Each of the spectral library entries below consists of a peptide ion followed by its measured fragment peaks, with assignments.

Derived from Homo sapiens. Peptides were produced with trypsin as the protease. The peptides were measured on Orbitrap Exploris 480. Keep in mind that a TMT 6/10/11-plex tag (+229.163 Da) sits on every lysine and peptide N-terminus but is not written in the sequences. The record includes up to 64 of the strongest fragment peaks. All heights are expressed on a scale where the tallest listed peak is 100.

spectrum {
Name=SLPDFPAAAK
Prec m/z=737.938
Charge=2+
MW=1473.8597
  120.081 , 4 immonium F
  136.076 , 8
  155.126 , 1
  159.092 , 1
  173.150 , 4
  183.113 , 1
  186.153 , 3
  213.087 , 2
  228.134 , 2
  229.118 , 1
  230.170 , 21 intact tag
  253.242 , 100
  273.212 , 1
  289.207 , 3 a1
  311.238 , 1
  317.202 , 10 b1
  344.213 , 2
  360.155 , 1 PDF internal
  376.276 , 4 y1
  402.291 , 4 a2
  430.286 , 5 b2
  447.313 , 3 y2
  463.286 , 2
  491.281 , 3
  518.351 , 2 y3
  559.434 , 1
  587.428 , 2
  642.366 , 8 b4
  658.502 , 2
  686.438 , 6 y5
  761.441 , 1 a5
  771.585 , 1
  789.434 , 2 b5
  799.582 , 3
  833.508 , 3 y6
  868.604 , 1
  886.615 , 4
  903.639 , 2
  986.676 , 4
  996.662 , 1
  1014.669 , 6
  1045.586 , 2 y8
  1071.711 , 3
  1087.720 , 3
  1097.711 , 3
  1115.721 , 4
  1319.747 , 2
}
Probability: 99%